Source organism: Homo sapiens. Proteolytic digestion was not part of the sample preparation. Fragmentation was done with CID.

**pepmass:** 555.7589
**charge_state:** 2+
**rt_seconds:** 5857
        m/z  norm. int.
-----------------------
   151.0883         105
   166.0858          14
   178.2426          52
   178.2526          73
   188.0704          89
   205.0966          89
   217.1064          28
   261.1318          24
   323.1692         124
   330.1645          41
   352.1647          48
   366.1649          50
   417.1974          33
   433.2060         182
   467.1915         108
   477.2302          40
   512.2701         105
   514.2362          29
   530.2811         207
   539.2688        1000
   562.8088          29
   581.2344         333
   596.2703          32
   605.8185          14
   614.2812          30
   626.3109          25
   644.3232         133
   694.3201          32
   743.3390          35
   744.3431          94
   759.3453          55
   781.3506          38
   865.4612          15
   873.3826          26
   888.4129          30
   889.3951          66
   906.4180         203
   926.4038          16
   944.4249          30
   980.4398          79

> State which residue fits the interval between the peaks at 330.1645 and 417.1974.
The distance between the peaks is 87.0329, which fits the residue mass of serine (S), 87.0320.

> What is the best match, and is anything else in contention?
1. SELSLNDFW (confident, 99%)

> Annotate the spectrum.
y1	205.0966
b3	330.1645
y2	352.1647
b4	417.1974
y3	467.1915
b5-H2O	512.2701
b5	530.2811
y4	581.2344
b6-H2O	626.3109
b6	644.3232
y5	694.3201
b7	759.3453
y6	781.3506
b8-H2O	888.4129
b8-NH3	889.3951
b8	906.4180
Probably mixed in: SYPFTFEAF (2+), giving y1 166.0858, y3 366.1649, b5 596.2703, y5 614.2812, b6 743.3390